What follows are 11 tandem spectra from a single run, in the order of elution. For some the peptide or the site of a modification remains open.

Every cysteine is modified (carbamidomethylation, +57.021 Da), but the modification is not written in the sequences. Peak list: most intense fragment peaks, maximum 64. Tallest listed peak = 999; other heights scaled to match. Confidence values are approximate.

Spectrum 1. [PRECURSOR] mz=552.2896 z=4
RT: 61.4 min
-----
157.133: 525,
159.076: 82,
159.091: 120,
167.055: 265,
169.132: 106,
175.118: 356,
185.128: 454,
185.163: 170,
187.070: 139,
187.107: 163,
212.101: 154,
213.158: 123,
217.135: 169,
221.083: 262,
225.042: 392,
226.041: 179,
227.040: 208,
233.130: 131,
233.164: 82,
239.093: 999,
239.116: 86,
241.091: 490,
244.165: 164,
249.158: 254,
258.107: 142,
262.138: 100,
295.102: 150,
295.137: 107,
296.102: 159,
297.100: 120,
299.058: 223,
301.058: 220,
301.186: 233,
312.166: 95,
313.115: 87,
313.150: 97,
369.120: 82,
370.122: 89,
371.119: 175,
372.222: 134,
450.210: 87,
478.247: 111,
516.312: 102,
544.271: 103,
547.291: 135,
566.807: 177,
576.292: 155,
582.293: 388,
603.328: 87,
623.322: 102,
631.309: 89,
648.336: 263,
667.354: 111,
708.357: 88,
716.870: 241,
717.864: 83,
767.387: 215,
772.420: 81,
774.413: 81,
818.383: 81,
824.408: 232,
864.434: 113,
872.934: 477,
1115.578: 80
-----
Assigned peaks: 157.133 a2; 175.118 y1; 185.128 b2; 295.137 int PNT-H2O; 312.166 y4++; 313.150 int PNT; 450.210 int PNTH; 478.247 y11+++; 566.807 y9++; 582.293 y14+++; 623.322 y4; 648.336 y10++; 708.357 y11-NH3++; 716.870 y11++; 767.387 y12++; 818.383 y6-NH3; 824.408 y13++; 864.434 y14-NH3++; 872.934 y14++; 1115.578 y9-NH3
Top hit: IAIYPNTHYLIAPDRYER with an M+1 precursor
Probability correct: 99%
Chemical formula: C102H153N27O28
Explained intensity: 36%
Taxon: Nitrospira moscoviensis

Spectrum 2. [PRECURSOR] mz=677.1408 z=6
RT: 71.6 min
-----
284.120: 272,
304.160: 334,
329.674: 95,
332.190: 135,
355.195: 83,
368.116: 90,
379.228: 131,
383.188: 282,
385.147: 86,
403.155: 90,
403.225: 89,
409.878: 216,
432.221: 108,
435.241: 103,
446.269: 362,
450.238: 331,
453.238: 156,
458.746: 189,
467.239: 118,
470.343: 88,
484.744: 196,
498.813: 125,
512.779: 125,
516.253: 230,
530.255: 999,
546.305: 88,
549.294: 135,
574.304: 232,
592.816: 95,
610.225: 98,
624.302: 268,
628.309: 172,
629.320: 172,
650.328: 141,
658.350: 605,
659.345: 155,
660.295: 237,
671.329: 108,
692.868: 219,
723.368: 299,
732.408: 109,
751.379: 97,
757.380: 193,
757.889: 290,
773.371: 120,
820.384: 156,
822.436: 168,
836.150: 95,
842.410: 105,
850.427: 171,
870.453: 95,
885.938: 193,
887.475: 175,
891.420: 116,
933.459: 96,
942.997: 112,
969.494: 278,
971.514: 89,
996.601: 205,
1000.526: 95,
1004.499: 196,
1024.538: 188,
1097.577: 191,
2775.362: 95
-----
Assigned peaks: 332.190 y3; 403.225 y4; 435.241 y9-H2O++; 450.238 b8++; 512.779 y10++; 530.255 b9++; 574.304 b5; 628.309 b11++; 650.328 y12++; 751.379 y14++; 870.453 y9-NH3; 887.475 y9; 1024.538 y10
Top hit: HLSVHPLDCPVCDADGHCELQDMAFQHGVTNLANAK with an M+1 precursor
Probability correct: 60%

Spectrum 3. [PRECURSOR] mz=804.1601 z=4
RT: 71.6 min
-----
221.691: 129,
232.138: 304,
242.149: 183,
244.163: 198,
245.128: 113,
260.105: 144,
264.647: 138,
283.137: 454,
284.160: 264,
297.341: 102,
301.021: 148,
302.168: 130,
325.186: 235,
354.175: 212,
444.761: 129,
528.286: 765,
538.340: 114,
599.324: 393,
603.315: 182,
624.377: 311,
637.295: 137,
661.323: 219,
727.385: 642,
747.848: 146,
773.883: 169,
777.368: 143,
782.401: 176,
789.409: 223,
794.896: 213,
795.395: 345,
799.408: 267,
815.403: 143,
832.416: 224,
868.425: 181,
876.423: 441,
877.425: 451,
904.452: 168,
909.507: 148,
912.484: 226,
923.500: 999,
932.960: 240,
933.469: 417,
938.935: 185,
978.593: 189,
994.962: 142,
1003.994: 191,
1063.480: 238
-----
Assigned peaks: 232.138 y2; 242.149 int IGA; 264.647 y5++; 283.137 int APN; 325.186 int PVQ; 354.175 int AAPN; 528.286 y5; 599.324 y6; 603.315 y12++; 727.385 y7; 799.408 p-NH3++++; 904.452 b16++; 923.500 y9; 932.960 b17++; 933.469 b17++ 13C; 1003.994 b19++
Top hit: ISPFTEKPAWHDGLDIGAAPNAPVQAPAQGR with an M+2 precursor
Probability correct: 90%
Chemical formula: C144H219N41O43
Explained intensity: 49%
Taxon: Nitrospira moscoviensis

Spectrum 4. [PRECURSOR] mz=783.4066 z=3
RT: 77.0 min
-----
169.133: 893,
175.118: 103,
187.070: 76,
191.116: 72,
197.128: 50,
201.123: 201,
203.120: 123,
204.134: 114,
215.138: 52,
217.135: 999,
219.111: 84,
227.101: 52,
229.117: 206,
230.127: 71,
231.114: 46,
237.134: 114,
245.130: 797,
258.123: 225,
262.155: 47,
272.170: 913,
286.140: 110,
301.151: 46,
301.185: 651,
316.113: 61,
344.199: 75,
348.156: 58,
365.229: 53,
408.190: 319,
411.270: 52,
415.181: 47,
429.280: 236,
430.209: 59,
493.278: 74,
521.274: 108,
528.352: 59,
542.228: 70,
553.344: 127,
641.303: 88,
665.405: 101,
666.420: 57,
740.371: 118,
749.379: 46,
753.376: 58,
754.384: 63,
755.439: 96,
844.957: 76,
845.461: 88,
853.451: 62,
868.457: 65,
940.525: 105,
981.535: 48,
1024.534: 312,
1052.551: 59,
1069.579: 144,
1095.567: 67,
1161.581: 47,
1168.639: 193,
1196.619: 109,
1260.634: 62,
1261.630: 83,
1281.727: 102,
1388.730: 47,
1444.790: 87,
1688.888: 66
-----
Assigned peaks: 187.070 int EG; 201.123 int VE-CO; 203.120 int MV-CO; 204.134 y2; 217.135 a2; 227.101 int EP; 229.117 int VE; 231.114 int MV; 237.134 int HV; 245.130 b2; 286.140 int VEG; 301.185 y3; 316.113 int EGE; 344.199 b3; 365.229 int HVK; 408.190 int PFY; 411.270 y4-H2O; 415.181 int VEGE; 429.280 y4; 521.274 int PFYI; 528.352 y5; 665.405 y6; 749.379 int PFYIVE; 844.957 y14++; 845.461 y14++ 13C; 940.525 y8; 1052.551 y9-NH3; 1069.579 y9; 1168.639 y10; 1260.634 b11-H2O; 1261.630 b11-H2O 13C; 1281.727 y11; 1444.790 y12; 1688.888 y14
Top hit: LMVEGEPFYIVEFQHVKPGK with an M+1 precursor
Probability correct: 99%
Chemical formula: C111H167N25O29S
Explained intensity: 58%
Taxon: Nitrospira moscoviensis

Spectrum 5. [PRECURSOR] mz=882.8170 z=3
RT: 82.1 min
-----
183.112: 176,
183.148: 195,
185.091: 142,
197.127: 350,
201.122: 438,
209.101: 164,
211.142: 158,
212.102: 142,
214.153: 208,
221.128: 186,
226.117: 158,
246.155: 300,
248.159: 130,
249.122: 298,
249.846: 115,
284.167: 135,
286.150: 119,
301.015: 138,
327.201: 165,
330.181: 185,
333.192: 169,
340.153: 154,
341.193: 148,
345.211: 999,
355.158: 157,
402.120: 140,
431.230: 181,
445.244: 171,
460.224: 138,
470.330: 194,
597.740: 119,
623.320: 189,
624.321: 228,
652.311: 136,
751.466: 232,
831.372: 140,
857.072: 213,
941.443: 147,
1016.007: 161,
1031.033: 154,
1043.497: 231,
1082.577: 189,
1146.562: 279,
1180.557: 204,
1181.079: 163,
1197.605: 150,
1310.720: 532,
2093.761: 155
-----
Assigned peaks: 183.112 b2-H2O; 201.122 b2; 248.159 y2; 327.201 y3-H2O; 330.181 b3-H2O; 345.211 y3; 431.230 b4-H2O; 751.466 y7; 1310.720 y12
Top hit: VTFTLTNTESIKPVYEAPLPVPTK with an M+1 precursor
Probability correct: 60%

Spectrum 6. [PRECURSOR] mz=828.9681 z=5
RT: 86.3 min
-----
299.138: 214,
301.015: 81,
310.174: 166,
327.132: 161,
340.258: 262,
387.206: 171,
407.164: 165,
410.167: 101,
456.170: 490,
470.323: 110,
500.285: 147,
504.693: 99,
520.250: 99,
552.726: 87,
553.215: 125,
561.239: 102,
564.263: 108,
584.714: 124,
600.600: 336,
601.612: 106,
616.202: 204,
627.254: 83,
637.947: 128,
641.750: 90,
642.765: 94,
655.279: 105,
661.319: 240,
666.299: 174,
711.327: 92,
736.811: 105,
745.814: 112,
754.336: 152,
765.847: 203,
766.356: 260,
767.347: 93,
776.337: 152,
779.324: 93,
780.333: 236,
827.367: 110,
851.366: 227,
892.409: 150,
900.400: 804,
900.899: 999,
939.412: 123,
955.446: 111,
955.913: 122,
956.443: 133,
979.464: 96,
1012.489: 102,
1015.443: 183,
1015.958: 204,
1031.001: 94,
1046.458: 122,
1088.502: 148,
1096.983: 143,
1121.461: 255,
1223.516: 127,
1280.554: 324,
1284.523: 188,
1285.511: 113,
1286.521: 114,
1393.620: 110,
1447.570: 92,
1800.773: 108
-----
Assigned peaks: 310.174 y2; 340.258 b3; 387.206 int LLC; 407.164 int PGDH; 456.170 int PEND; 500.285 b4; 520.250 int PGDHI; 553.215 int PHSCA; 600.600 y15+++; 661.319 y5; 666.299 int PHSCAL; 745.814 b13-NH3++; 754.336 b13++; 765.847 y12++; 766.356 y12++ 13C; 776.337 y6; 892.409 b15++; 900.400 y15++; 900.899 y15++ 13C; 939.412 y7; 955.446 b8; 955.913 y16-H2O++; 956.443 b8 13C; 1015.443 y17++; 1046.458 b17-H2O++; 1096.983 y18++; 1223.516 y9; 1280.554 y10; 1393.620 y11
Top hit: LLLCPENDPHSCALYYYTEPGDHIGFHYDTSYYK with an M+2 precursor
Probability correct: 90%
Chemical formula: C189H260N44O58S2
Explained intensity: 60%
Taxon: Nitrospira moscoviensis

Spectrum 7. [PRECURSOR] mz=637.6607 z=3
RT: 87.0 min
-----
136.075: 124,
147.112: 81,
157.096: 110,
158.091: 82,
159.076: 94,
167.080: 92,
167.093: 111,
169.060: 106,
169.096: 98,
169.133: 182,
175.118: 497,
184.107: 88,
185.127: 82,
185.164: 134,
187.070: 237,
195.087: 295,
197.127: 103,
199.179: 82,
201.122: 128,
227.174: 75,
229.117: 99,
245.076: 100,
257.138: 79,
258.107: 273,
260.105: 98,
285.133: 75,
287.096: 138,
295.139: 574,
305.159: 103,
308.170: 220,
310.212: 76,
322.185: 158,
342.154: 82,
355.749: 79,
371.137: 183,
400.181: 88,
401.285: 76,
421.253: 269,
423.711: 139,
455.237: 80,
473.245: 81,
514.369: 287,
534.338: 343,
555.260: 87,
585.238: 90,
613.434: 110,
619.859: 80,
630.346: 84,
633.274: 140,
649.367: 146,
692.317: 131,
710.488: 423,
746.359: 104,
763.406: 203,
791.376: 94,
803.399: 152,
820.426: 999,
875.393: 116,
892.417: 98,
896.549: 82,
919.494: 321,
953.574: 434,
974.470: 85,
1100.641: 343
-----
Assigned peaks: 158.091 y1-NH3; 175.118 y1; 260.105 b2; 287.096 int GND; 305.159 y2-NH3; 322.185 y2; 400.181 int GNDL; 421.253 y3; 534.338 y4; 649.367 y5; 763.406 y6; 803.399 y7-NH3; 820.426 y7; 875.393 b7-NH3; 892.417 b7; 919.494 y8
Top hit: QMFKDIEVVGNDLVFR with an M+1 precursor
Probability correct: 99%
Chemical formula: C86H136N22O25S
Explained intensity: 35%
Taxon: Nitrospira moscoviensis

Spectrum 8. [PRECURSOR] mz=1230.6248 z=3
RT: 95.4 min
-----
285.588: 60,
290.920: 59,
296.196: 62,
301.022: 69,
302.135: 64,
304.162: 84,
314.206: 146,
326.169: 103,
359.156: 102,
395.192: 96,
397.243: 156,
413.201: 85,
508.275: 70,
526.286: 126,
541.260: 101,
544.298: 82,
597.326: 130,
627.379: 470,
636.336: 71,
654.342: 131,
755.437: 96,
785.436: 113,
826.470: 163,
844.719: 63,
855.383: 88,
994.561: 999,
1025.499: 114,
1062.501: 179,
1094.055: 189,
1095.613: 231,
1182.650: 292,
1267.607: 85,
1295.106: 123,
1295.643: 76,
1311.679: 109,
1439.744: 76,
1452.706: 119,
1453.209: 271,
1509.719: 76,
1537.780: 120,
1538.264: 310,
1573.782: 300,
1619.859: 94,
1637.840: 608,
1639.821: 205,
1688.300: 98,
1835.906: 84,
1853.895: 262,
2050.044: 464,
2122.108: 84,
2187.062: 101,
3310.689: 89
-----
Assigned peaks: 296.196 b3-H2O; 302.135 int TEA; 304.162 y2; 314.206 b3; 359.156 int TQE; 397.243 b4-H2O; 413.201 int PVSE; 526.286 b5-H2O; 544.298 b5; 597.326 b6-H2O; 627.379 y5; 654.342 b7-H2O; 755.437 y6; 785.436 b8; 826.470 y7; 994.561 y9; 1094.055 y20++; 1095.613 y10; 1182.650 y11; 1295.106 y23++; 1311.679 y12; 1439.744 y13; 1452.706 y26++; 1453.209 y26++ 13C; 1537.780 y28++; 1619.859 y15-H2O; 1637.840 y15; 1639.821 b15; 1688.300 y31++; 1835.906 y17-H2O; 1853.895 y17; 2050.044 y19; 2187.062 y20
Top hit: SLLTEAGITTLTWDHPVSEPTQESTPAAQPLIER with an M+1 precursor
Probability correct: 99%
Chemical formula: C162H258N42O56
Explained intensity: 76%
Taxon: Nitrospira moscoviensis

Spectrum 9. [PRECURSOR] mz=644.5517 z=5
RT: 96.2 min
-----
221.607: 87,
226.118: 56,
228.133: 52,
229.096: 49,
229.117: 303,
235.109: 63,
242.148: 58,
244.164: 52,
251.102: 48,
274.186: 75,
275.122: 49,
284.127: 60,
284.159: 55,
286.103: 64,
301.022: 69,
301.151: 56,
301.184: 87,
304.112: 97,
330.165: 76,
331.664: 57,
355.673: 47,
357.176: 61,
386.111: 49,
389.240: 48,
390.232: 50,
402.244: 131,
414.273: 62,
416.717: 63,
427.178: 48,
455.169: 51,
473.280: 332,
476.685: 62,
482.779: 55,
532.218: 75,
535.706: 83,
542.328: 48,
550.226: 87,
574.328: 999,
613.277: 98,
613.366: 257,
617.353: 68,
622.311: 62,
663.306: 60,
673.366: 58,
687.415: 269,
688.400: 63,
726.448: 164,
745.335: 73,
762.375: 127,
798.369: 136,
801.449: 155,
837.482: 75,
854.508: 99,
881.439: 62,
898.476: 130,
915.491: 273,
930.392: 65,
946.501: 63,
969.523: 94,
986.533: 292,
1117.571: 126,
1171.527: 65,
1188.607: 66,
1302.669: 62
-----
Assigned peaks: 244.164 y2; 275.122 b5-H2O++; 284.127 b5++; 284.159 y3-NH3; 301.184 y3; 331.664 b6-H2O++; 414.273 y4; 416.717 b8-H2O++; 542.328 y5; 550.226 b5-NH3; 613.366 y6; 663.306 b6-NH3; 726.448 y7; 762.375 b7-NH3; 837.482 y8-NH3; 854.508 y8; 946.501 b9-NH3; 1188.607 b11-NH3; 1302.669 b23++
Top hit: QDVSHLVALLERPGEKDYALQQLAQLGPK with an M+2 precursor
Probability correct: 90%
Chemical formula: C143H234N40O44
Explained intensity: 23%
Taxon: Nitrospira moscoviensis

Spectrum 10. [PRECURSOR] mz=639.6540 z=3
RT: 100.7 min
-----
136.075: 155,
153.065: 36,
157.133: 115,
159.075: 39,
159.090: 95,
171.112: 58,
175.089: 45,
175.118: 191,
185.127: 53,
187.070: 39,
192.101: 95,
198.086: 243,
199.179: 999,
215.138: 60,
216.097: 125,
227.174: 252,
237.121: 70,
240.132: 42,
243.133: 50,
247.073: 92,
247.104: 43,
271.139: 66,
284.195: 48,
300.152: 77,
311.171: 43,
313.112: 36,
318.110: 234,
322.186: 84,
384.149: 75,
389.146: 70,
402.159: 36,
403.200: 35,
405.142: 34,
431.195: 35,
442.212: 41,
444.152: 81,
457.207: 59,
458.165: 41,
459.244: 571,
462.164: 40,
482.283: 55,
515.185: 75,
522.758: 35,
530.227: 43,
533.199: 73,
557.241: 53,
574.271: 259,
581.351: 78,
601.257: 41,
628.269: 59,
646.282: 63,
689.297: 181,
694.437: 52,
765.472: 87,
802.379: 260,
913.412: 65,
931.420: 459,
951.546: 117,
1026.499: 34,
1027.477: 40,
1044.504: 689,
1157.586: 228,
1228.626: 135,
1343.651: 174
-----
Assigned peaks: 157.133 int AI-CO; 159.075 int SA; 171.112 int LG; 175.118 y1; 185.127 int AI; 187.070 int DA; 198.086 int GSA-H2O; 199.179 a2; 215.138 int IE-CO; 216.097 int GSA; 227.174 b2; 243.133 int IE; 247.073 int MD; 284.195 b3; 300.152 int DAI; 318.110 int AMD; 322.186 y2; 389.146 int AMDA; 405.142 int SAMD; 431.195 int MDAI; 457.207 y7-H2O++; 459.244 y3; 515.185 int DDHF; 522.758 y8++; 557.241 y4-NH3; 574.271 y4; 689.297 y5; 802.379 y6; 913.412 y7-H2O; 931.420 y7; 1026.499 y8-H2O; 1027.477 y8-NH3; 1044.504 y8; 1157.586 y9; 1228.626 y10; 1343.651 y11
Top hit: LLGSAMDAIIELDDHFR with an M+1 precursor
Probability correct: 99%
Chemical formula: C84H134N22O27S
Explained intensity: 78%
Taxon: Nitrospira moscoviensis

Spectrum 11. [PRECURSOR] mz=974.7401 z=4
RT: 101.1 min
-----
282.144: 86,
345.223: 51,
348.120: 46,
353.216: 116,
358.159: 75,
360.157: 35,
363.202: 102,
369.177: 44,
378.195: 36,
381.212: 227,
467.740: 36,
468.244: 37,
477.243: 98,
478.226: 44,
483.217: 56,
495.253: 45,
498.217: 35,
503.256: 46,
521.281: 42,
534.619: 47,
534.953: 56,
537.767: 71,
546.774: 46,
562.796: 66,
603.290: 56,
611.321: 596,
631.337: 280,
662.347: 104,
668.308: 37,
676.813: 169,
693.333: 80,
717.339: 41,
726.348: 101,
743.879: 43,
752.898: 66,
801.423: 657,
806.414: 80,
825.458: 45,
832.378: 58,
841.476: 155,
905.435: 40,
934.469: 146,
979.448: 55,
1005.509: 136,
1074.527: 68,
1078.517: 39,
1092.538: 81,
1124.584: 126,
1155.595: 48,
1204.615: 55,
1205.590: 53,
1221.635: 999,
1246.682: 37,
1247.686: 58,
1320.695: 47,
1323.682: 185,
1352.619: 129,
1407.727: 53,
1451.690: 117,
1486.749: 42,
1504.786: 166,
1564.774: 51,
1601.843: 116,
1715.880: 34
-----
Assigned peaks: 282.144 int PPS; 345.223 y3; 348.120 int SME; 358.159 int LED; 360.157 int MEV; 381.212 int PPSV; 467.740 b9++; 468.244 b9++ 13C; 503.256 b10++; 521.281 b5; 534.619 y15+++; 534.953 y15+++ 13C; 537.767 b11-H2O++; 546.774 b11++; 562.796 y10++; 603.290 b12-H2O++; 611.321 y11++; 676.813 b13++; 693.333 b7; 717.339 b14-H2O++; 726.348 b14++; 752.898 y14++; 801.423 y15++; 806.414 b8; 825.458 y7; 934.469 b9; 1005.509 b10; 1074.527 b11-H2O; 1092.538 b11; 1124.584 y10; 1204.615 y11-NH3; 1221.635 y11; 1320.695 y12; 1352.619 b13; 1407.727 y13; 1451.690 b14; 1504.786 y14; 1564.774 b15; 1601.843 y15; 1715.880 y16
Top hit: ALAHQGDLQASMEVLEDAVTVNPPSVPPAMTHLELGR with an M+2 precursor
Probability correct: 98%
Chemical formula: C168H273N47O55S2
Explained intensity: 74%
Taxon: Nitrospira moscoviensis

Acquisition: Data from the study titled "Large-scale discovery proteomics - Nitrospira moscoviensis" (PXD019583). In terms of species, the sample is from Nitrospira moscoviensis. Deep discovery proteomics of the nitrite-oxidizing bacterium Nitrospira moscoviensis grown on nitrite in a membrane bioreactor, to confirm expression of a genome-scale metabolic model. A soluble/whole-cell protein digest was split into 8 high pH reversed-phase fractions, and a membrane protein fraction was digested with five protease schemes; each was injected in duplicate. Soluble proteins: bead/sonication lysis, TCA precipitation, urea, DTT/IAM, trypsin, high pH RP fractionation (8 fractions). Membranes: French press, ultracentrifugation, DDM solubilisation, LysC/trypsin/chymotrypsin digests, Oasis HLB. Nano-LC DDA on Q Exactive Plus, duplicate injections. Experimental condition: run type: fraction series; strain: M-1; genome: NZ_CP011801.1; material: cells; medium: NOB mineral salts medium with nitrite; setting: membrane bioreactor, steady state; extract: soluble protein fraction, high pH reversed-phase fractionated; fraction: high pH fraction 6. Enzymatic digestion was performed using trypsin.